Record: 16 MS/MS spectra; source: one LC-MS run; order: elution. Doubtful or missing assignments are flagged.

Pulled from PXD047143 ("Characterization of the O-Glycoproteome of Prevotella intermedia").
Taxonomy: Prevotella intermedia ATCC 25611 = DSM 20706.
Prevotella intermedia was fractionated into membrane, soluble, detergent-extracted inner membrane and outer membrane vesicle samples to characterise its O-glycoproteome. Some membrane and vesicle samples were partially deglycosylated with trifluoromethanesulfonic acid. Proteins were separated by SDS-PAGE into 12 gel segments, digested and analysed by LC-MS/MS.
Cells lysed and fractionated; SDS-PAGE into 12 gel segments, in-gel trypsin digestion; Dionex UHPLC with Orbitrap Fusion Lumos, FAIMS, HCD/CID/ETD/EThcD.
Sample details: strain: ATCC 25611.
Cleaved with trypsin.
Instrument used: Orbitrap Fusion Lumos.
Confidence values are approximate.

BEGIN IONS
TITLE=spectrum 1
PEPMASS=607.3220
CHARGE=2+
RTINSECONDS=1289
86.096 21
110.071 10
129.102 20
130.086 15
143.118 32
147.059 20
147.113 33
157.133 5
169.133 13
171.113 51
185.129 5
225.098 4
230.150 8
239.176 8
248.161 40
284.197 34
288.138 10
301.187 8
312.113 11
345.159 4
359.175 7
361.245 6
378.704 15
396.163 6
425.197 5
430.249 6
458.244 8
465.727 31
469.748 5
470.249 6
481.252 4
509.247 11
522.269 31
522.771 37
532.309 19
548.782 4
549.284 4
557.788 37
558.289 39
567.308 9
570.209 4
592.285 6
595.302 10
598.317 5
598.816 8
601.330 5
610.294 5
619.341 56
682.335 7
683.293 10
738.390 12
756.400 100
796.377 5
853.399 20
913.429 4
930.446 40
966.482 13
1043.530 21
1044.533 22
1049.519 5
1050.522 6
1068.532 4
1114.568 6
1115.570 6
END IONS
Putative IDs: none found
Neutral mass: 1212.629 Da

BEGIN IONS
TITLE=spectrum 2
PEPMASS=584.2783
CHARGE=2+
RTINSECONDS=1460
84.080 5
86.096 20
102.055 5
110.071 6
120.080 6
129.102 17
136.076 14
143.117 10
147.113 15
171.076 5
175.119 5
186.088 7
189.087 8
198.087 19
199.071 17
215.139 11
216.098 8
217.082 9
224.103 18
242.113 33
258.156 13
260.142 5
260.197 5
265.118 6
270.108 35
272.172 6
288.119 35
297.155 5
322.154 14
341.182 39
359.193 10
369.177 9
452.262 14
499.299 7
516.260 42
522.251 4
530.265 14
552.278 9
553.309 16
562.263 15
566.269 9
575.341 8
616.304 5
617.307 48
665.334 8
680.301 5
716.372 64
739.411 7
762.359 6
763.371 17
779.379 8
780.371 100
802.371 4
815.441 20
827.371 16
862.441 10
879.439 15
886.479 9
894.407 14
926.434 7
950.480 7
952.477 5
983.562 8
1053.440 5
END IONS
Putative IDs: {"ESAVYTPM[Oxidation]PR isolated at M+1": "probable, 90%"}
Backbone bonds with an ion: 7 of 9 | Neutral mass: 1166.542 Da (M+1 peak)
Assigned peaks: 780.371 y6; 716.372 y6-CH4SO; 617.307 y5; 516.260 y4; 270.108 b3-H2O; 288.119 b3; 815.441 y7-CH4SO; 199.071 b2-H2O; 553.309 y5-CH4SO; 879.439 y7; 452.262 y4-CH4SO; 136.076 Y immonium; 369.177 b4-H2O; 886.479 y8-CH4SO; 217.082 b2; 189.087 a2; 950.480 y8; 272.172 y2; 762.359 y6-H2O; 175.119 y1; 102.055 a1

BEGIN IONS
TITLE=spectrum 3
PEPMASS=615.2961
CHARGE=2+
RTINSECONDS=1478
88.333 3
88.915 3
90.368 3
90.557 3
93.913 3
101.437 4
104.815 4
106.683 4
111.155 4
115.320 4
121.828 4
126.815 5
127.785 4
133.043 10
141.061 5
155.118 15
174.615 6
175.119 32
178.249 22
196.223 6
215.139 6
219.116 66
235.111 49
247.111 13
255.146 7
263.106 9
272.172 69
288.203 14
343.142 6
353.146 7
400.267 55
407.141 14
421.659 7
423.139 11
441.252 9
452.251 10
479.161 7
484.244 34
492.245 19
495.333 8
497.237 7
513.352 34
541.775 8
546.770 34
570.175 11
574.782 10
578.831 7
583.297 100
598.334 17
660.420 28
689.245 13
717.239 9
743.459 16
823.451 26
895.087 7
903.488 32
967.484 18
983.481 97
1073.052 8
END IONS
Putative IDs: {"M[Oxidation]VC[Carbamidomethyl]M[Dioxidation]FIKPR": "probable, 90%"}
Backbone bonds with an ion: 8 of 8 | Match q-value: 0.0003 | Neutral mass: 1228.578 Da
Assigned peaks: 583.297 parent-CH4SO^2; 983.481 y7; 272.172 y2; 219.116 a2; 400.267 y3; 513.352 y4; 175.119 y1; 660.420 y5; 823.451 y6; 492.245 y7^2; 407.141 b3; 247.111 b2; 689.245 a5; 570.175 b4; 423.139 VC[Carbamidomethyl]M[Dioxidation] internal; 133.043 C(cam) immonium; 717.239 b5; 541.775 y8^2; 255.146 y2-NH3; 343.142 b3-CH4SO

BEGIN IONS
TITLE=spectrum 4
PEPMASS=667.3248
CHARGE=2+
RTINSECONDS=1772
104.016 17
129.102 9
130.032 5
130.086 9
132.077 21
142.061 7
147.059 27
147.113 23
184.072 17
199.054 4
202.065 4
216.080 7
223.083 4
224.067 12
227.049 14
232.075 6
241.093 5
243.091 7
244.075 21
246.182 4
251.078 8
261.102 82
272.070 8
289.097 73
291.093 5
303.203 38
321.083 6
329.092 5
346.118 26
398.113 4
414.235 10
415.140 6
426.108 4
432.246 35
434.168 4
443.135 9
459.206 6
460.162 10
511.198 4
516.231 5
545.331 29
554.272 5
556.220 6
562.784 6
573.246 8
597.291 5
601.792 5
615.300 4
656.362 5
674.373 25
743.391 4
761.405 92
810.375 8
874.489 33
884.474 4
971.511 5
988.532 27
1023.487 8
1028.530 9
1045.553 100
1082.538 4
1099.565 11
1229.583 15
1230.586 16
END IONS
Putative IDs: {"NC[Propionamide]GNLSEIEGVK": "favoured, 75%"}
Neutral mass: 1332.635 Da
Assigned peaks: 1045.553 y10; 761.405 y7; 261.102 a2; 289.097 b2; 303.203 y3; 432.246 y4; 874.489 y8; 545.331 y5; 988.532 y9; 346.118 b3; 674.373 y6; 147.113 y1; 460.162 b4; 414.235 y4-H2O; 1028.530 y10-NH3; 130.086 y1-NH3; 129.102 y1-H2O; 443.135 b4-NH3; 272.070 b2-NH3; 573.246 b5; 556.220 b5-NH3; 232.075 C[Propionamide]G internal; 459.206 C[Propionamide]GNL internal; 329.092 b3-NH3; 971.511 y9-NH3; 601.792 y11-NH3^2; 656.362 y6-H2O; 246.182 y2; 743.391 y7-H2O

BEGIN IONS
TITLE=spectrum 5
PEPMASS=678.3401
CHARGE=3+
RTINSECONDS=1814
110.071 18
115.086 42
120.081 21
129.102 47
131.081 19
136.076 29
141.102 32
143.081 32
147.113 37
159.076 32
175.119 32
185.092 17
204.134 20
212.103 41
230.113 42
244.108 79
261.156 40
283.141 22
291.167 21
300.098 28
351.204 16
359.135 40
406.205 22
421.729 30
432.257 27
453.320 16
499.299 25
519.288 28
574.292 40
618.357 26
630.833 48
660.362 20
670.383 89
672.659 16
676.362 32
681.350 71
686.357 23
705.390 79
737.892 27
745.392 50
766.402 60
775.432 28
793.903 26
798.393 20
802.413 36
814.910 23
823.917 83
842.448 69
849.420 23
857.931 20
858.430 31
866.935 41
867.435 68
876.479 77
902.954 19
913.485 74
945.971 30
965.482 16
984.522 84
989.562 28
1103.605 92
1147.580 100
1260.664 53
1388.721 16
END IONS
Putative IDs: {"AASAENTQLYAAHSVLSSGR": "secure, 99%"}
Backbone bonds with an ion: 17 of 19 | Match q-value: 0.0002 | Neutral mass: 2031.998 Da | Peptide ends: one end was not made by the enzyme
Assigned peaks: 1147.580 y11; 984.522 y10; 705.390 y7; 913.485 y9; 842.448 y8; 867.435 y16^2 iso1; 1260.664 y12; 745.392 y14^2; 630.833 y12^2; 115.086 a2; 230.113 b3; 866.935 y16^2; 212.103 b3-H2O; 574.292 y11^2; 802.413 y15^2; 159.076 AS internal; 143.081 b2; 175.119 y1; 858.430 b17^2 iso1; 421.729 y8^2; 945.971 y18^2; 136.076 Y immonium; 519.288 y5; 793.903 y15-NH3^2; 618.357 y6; 686.357 y13-NH3^2; 283.141 b4-H2O; 406.205 y4; 857.931 b17^2; 131.081 AS-CO internal; 110.071 H immonium; 672.659 parent-NH3^3; 1388.721 y13

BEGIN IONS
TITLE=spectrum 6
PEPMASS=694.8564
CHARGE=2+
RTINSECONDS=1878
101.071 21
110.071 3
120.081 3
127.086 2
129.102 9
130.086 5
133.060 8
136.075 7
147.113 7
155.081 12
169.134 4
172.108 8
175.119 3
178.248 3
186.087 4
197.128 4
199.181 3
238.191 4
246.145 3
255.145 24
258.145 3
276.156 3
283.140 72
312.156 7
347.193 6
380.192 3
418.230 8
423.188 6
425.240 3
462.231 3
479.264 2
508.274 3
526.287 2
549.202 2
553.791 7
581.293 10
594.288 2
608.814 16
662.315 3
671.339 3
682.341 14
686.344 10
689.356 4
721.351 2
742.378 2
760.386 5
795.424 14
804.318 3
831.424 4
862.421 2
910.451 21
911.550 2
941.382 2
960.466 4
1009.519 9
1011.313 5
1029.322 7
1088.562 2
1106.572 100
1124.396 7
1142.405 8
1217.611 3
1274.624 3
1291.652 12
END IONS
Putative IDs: {"PGQPVDLTYAAEK": "secure, 99%"}
Backbone bonds with an ion: 12 of 12 | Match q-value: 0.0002 | Neutral mass: 1387.698 Da | Peptide ends: one end was not made by the enzyme
Assigned peaks: 1106.572 y10; 283.140 b3; 255.145 a3; 101.071 Q immonium; 910.451 y8; 608.814 y11-H2O^2; 682.341 y6; 795.424 y7; 1291.652 y12; 155.081 b2; 686.344 parent-NH3^2; 581.293 y5; 129.102 y1-H2O; 1009.519 y9; 418.230 y4; 312.156 PVD internal; 553.791 y10^2; 147.113 y1; 136.075 Y immonium; 347.193 y3; 130.086 y1-NH3; 186.087 GQ internal; 169.134 PV-CO internal; 197.128 PV internal; 689.356 b7-H2O; 380.192 b4; 276.156 y2; 258.145 y2-H2O; 1217.611 y11-NH3; 462.231 b5-NH3; 1274.624 y12-NH3; 425.240 PVDL internal; 526.287 PVDLT internal; 127.086 a2; 479.264 b5; 1088.562 y10-H2O; 594.288 b6

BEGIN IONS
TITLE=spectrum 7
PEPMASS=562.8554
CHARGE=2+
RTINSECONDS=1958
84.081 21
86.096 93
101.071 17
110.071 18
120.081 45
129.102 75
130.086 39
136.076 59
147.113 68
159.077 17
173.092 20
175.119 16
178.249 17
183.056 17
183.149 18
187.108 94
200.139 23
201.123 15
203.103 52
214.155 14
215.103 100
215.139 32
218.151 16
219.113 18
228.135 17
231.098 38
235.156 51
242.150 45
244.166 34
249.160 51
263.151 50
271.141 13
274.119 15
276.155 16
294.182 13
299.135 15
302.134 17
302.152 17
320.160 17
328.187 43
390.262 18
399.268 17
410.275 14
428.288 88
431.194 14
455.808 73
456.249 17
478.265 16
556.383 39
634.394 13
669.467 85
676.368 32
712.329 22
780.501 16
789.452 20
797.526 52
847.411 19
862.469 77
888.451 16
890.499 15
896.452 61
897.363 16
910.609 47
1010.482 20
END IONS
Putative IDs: {"DVLQLKPLAK": "secure, 99%"}
Backbone bonds with an ion: 7 of 9 | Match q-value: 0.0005 | Neutral mass: 1123.696 Da | Peptide ends: one end was not made by the enzyme
Assigned peaks: 215.103 b2; 187.108 a2; 86.096 L/I immonium; 428.288 y4; 669.467 y6; 129.102 y1-H2O; 455.808 y8^2; 147.113 y1; 797.526 y7; 910.609 y8; 242.150 LQ internal; 328.187 b3; 130.086 y1-NH3; 556.383 y5; 200.139 y2-H2O; 84.081 K-NH3 immonium; 101.071 Q immonium; 456.249 b4; 399.268 y7^2; 218.151 y2; 780.501 y7-NH3; 201.123 y2-NH3; 214.155 LQ-CO internal; 410.275 y4-H2O

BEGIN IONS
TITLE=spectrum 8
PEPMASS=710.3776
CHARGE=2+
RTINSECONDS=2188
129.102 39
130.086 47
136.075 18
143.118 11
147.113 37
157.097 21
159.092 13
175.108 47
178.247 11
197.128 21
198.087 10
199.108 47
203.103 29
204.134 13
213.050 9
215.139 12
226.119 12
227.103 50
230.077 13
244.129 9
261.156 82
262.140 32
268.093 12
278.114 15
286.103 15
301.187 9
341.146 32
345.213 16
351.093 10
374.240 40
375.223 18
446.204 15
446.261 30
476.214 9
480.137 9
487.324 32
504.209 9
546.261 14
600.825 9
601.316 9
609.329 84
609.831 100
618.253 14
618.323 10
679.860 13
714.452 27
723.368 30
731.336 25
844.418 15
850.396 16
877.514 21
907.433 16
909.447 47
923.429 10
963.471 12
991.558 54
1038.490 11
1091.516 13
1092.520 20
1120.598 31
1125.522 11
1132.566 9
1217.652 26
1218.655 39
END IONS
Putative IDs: {"TTPENYNILIGGK": "secure, 99%"}
Backbone bonds with an ion: 10 of 12 | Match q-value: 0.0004 | Neutral mass: 1418.741 Da | Peptide ends: one end was not made by the enzyme
Assigned peaks: 609.831 y11^2 iso1; 609.329 y11^2; 261.156 y3; 991.558 y9; 130.086 y1-NH3; 175.108 a2; 374.240 y4; 129.102 y1-H2O; 147.113 y1; 341.146 PEN internal; 487.324 y5; 1120.598 y10; 203.103 b2; 714.452 y7; 1217.652 y11; 731.336 PENYNI internal; 877.514 y8; 136.075 Y immonium; 618.253 PENYN internal; 204.134 y2; 504.209 PENY internal; 244.129 y3-NH3

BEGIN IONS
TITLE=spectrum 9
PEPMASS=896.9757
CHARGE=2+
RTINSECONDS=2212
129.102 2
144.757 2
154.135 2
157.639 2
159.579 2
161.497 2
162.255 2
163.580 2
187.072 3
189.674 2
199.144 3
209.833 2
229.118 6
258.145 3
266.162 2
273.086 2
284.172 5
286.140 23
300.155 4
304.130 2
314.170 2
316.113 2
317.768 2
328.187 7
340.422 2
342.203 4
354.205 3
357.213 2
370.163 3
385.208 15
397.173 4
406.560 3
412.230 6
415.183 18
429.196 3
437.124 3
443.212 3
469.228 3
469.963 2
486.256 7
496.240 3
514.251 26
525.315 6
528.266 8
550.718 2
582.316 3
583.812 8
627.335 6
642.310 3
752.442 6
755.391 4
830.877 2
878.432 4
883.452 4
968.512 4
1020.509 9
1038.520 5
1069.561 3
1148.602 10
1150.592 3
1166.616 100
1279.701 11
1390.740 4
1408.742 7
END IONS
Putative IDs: unknown
Neutral mass: 1791.937 Da

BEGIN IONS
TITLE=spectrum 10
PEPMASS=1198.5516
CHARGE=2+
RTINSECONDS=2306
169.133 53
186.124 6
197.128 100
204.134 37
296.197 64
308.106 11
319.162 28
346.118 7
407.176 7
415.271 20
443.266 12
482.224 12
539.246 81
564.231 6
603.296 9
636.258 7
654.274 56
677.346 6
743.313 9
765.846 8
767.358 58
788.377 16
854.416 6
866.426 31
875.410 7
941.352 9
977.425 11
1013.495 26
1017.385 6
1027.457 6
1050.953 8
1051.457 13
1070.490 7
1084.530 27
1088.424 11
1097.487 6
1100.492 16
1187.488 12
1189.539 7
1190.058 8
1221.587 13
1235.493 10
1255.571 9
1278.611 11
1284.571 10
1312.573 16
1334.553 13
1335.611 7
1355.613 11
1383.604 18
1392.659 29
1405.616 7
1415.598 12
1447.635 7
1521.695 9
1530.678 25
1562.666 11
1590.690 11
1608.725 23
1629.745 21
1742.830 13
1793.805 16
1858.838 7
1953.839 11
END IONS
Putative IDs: {"PVVFC[Carbamidomethyl]GQSEGGGHAFVIDGYDGK": "secure, 99%"}
Backbone bonds with an ion: 18 of 22 | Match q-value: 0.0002 | Neutral mass: 2395.089 Da | Peptide ends: one end was not made by the enzyme
Assigned peaks: 197.128 b2; 539.246 y5; 296.197 b3; 767.358 y7; 654.274 y6; 169.133 a2; 204.134 y2; 866.426 y8; 1392.659 y14; 319.162 y3; 1084.530 y10; 1013.495 y9; 1530.678 b15; 1608.725 y16; 1629.745 b16; 415.271 a4; 1383.604 b14; 1312.573 b13; 1793.805 y18; 788.377 b7; 1100.492 y21^2; 1742.830 b17; 1221.587 y11; 1051.457 y20^2 iso1; 443.266 b4; 482.224 y4; 977.425 y19^2; 1278.611 y12; 1355.613 a14; 1953.839 y19; 308.106 FC[Carbamidomethyl] internal; 1284.571 a13; 1521.695 y15; 603.296 b5; 1050.953 y20^2; 765.846 b15^2; 1189.539 parent-H2O^2; 407.176 VFC[Carbamidomethyl] internal; 875.410 b8; 636.258 y6-H2O; 346.118 C[Carbamidomethyl]GQ internal; 186.124 y2-H2O

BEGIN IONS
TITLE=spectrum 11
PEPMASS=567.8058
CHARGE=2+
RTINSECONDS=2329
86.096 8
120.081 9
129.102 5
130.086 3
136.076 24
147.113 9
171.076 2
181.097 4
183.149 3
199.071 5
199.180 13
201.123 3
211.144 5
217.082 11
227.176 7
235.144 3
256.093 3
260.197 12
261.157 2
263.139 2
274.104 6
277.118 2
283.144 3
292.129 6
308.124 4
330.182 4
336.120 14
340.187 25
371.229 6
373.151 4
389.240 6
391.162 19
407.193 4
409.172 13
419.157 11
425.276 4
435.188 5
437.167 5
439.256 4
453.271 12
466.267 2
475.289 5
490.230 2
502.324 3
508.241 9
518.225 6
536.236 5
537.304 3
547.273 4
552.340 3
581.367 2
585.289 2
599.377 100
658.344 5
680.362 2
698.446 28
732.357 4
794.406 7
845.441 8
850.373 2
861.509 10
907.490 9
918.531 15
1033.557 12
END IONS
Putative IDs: {"TN[Deamidated]GYVPLEIK": "secure, 99%"}
Backbone bonds with an ion: 9 of 9 | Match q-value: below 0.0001 | Neutral mass: 1133.597 Da
Assigned peaks: 599.377 y5; 698.446 y6; 340.187 PLE internal; 136.076 Y immonium; 918.531 y8; 336.120 N[Deamidated]GY internal; 409.172 a4; 1033.557 y9; 260.197 y2; 453.271 PLEI internal; 217.082 b2; 419.157 b4-H2O; 861.509 y7; 147.113 y1; 508.241 a5; 86.096 L/I immonium; 274.104 b3; 371.229 y3-H2O; 389.240 y3; 518.225 b5-H2O; 435.188 N[Deamidated]GYV internal; 129.102 y1-H2O; 211.144 PL internal; 536.236 b5; 437.167 b4; 199.071 b2-H2O; 439.256 VPLE internal; 130.086 y1-NH3; 235.144 YV-CO internal; 502.324 y4; 256.093 b3-H2O; 183.149 PL-CO internal; 581.367 y5-H2O; 263.139 YV internal

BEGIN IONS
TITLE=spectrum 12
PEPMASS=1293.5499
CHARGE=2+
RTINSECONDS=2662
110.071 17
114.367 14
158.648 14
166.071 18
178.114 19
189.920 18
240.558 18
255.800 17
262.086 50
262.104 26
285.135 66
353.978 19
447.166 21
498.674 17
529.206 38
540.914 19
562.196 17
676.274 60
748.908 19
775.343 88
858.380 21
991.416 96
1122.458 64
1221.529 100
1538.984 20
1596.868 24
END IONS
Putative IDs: {"FHEDFVTDMVQGGAGTSVNM[Oxidation]NANE": "probable, 90%"}
Backbone bonds with an ion: 8 of 23 | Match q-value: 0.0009 | Neutral mass: 2585.085 Da | Peptide ends: one end was not made by the enzyme
Assigned peaks: 1221.529 b10; 991.416 b8; 775.343 b6; 285.135 b2; 1122.458 b9; 676.274 b5; 262.086 NM[Oxidation] internal; 529.206 b4; 262.104 y2; 858.380 b7-H2O; 447.166 NM[Oxidation]NA internal; 110.071 H immonium

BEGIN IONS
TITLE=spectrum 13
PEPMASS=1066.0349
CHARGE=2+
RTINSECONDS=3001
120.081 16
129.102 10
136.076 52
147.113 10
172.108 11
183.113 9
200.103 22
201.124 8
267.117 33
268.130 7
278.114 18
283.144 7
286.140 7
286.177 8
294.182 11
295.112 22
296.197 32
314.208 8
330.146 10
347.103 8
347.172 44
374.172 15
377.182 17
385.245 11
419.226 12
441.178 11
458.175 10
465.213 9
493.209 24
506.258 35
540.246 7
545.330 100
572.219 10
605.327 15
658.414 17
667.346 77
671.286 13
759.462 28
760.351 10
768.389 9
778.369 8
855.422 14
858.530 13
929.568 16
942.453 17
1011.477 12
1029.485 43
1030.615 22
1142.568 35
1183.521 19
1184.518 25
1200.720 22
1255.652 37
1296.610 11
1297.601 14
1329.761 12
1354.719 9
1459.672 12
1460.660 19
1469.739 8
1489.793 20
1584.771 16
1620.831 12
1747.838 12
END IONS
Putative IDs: {"QAFYMC[Carbamidomethyl]EGLTAVTLPSTLK isolated at M+1": "secure, 99%"}
Backbone bonds with an ion: 13 of 18 | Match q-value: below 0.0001 | Neutral mass: 2130.055 Da (M+1 peak)
Assigned peaks: 545.330 y5; 136.076 Y immonium; 347.172 b3; 296.197 VTL-H2O internal; 759.462 y7; 493.209 b4-NH3; 1030.615 y10; 200.103 b2; 1200.720 y12; 1489.793 y14; 658.414 y6; 929.568 y9; 120.081 F immonium; 858.530 y8; 1620.831 y15; 1329.761 y13; 385.245 LTAV internal; 172.108 a2; 330.146 b3-NH3; 129.102 y1-H2O; 147.113 y1; 286.177 LTA internal; 347.103 C[Carbamidomethyl]EG internal; 314.208 VTL internal; 268.130 PST-H2O internal; 286.140 PST internal

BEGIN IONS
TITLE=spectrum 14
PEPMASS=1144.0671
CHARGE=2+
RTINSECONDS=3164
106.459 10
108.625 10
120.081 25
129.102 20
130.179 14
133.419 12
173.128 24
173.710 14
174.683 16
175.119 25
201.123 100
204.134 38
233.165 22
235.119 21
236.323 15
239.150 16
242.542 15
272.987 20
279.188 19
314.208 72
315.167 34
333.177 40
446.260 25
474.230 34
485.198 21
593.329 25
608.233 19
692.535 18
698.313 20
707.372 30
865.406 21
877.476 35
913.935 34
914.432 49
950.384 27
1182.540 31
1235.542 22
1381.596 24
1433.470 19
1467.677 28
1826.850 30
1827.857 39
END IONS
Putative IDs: unassigned
Neutral mass: 2286.120 Da

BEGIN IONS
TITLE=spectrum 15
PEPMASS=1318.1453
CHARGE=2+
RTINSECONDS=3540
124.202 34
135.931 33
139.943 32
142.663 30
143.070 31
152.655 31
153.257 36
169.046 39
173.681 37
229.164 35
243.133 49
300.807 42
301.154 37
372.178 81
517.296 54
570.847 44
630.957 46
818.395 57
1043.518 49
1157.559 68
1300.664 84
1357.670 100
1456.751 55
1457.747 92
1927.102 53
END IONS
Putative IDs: {"IEELYWDEVVSLNTEAAYLGYR isolated at M+2": "probable, 90%"}
Backbone bonds with an ion: 6 of 21 | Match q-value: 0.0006 | Neutral mass: 2634.276 Da (M+2 peak)
Assigned peaks: 1357.670 y12; 1457.747 y13 iso1; 372.178 b3; 1157.559 y10; 1456.751 y13; 243.133 b2; 1043.518 y9

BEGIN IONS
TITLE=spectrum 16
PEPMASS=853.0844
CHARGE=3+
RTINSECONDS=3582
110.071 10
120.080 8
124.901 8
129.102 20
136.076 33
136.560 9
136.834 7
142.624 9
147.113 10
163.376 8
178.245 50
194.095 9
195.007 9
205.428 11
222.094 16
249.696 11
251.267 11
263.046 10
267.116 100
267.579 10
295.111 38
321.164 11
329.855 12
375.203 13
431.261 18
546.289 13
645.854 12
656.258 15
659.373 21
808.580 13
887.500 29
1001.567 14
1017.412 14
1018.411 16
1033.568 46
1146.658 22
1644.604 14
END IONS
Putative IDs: {"MYVDEM[Oxidation]HFQNVIFNLLDNAVK isolated at M+1": "probable, 85%"}
Backbone bonds with an ion: 8 of 20 | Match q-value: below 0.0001 | Neutral mass: 2556.231 Da (M+1 peak)
Assigned peaks: 267.116 a2; 1033.568 y9; 295.111 b2; 136.076 Y immonium; 1146.658 y10; 659.373 y6; 129.102 y1-H2O; 431.261 y4; 656.258 b10^2; 375.203 IFN internal; 546.289 y5; 147.113 y1; 110.071 H immonium; 120.080 F immonium